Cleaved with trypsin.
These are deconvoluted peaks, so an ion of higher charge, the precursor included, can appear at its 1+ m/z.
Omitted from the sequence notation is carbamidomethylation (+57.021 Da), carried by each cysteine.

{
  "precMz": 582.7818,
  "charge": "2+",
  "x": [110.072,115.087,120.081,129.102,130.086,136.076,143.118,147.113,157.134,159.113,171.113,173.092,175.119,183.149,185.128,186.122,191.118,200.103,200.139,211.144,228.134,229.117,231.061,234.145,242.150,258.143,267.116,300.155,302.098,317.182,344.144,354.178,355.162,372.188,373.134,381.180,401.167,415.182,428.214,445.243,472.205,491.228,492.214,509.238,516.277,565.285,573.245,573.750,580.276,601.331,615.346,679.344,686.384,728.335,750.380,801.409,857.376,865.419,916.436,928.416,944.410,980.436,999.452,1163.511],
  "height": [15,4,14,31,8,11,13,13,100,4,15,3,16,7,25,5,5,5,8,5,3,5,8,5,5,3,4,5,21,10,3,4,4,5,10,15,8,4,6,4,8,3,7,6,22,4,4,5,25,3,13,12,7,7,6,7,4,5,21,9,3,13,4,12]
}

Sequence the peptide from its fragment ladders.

A precursor at m/z 582.7818 with charge 2+ means a neutral mass of 1163.549 Da.

From the C-terminus, the y series, with water plus one proton (19.018) as its origin:
y1 147.113: +128.095 = K
y2 234.145: +87.032 = S
y3 381.180: +147.035 = M(+15.99)
y4 509.238: +128.058 = Q
y5 580.276: +71.038 = A
y6 679.344: +99.068 = V
y7 750.380: +71.036 = A
y9 980.436: +230.056 = a gap consistent with D + D
How far from the last y ion to MH+? 184.12 = a gap that may be A + L/I (this step gives no order)

Reading from the N-terminal end, the b series starts at a proton (1.007):
b2 185.128: +184.121 = a gap that may be A + L/I (this step gives no order)
b3 300.155: +115.027 = D
b4 415.182: +115.027 = D

The steps fix [184.121]DDAVAQM(+15.99)SK, where a mass stands for residues that they leave open.

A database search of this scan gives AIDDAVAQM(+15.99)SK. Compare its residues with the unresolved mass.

AI weighs 184.121, for the gap of 184.121.
Peptide mass: 1163.549 Da (calculated).

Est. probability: 99%
Peaks accounted for:
- y1-H2O, 129.102
- y1-NH3, 130.086
- y1, 147.113
- a2, 157.134
- b2, 185.128
- y2, 234.145
- int AVA, 242.150
- b3, 300.155
- int DDA, 302.098
- y3-CH4SO, 317.182
- int IDD, 344.144
- y3, 381.180
- int DDAV, 401.167
- b4, 415.182
- y4-CH4SO, 445.243
- y4-H2O, 491.228
- y4-NH3, 492.214
- y4, 509.238
- y5-CH4SO, 516.277
- y5, 580.276
- y6-CH4SO, 615.346
- y6, 679.344
- y7-CH4SO, 686.384
- y7, 750.380
- y8-CH4SO, 801.409
- y9-CH4SO, 916.436
- y9, 980.436